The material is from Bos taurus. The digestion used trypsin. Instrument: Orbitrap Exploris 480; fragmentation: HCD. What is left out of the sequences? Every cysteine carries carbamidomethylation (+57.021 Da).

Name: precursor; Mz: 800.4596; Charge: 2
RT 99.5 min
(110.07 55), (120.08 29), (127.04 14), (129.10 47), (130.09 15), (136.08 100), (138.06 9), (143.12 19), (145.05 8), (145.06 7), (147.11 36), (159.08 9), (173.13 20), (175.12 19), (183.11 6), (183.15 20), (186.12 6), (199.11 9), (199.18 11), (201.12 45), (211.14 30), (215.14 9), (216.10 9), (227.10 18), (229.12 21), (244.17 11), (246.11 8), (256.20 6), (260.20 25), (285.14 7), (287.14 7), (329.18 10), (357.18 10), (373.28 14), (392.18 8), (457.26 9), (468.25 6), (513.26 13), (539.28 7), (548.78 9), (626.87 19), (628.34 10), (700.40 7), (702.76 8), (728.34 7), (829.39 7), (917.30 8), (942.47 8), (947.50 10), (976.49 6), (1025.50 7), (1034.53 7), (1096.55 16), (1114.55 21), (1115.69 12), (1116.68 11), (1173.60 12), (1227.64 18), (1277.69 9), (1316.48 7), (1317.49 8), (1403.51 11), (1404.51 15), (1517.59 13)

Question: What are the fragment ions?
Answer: immonium H (110.07) | y1-H2O (129.10) | b2 (201.12) | y1 (147.11) | immonium F (120.08) | y2 (260.20) | b10 (1114.55) | a2 (173.13) | y11++ (626.87) | b11 (1227.64) | b10-H2O (1096.55) | y1-NH3 (130.09) | y3 (373.28) | b9-H2O++ (513.26) | b10-H2O++ (548.78) | b8 (942.47) | b7 (829.39) | b6 (728.34) | b9-H2O (1025.50) | y12++ (700.40) | b2-H2O (183.11)

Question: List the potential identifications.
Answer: VTFHNETITAIILK 99%

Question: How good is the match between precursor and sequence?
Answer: Compared with the calculated m/z (800.4589), the error amounts to +0.9 ppm.

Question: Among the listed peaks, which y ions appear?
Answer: y1, y2, y3, y11 and y12.

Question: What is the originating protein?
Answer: Transmembrane protein 63B (TMEM63B, A0AAA9TDC3), residues 351 to 364.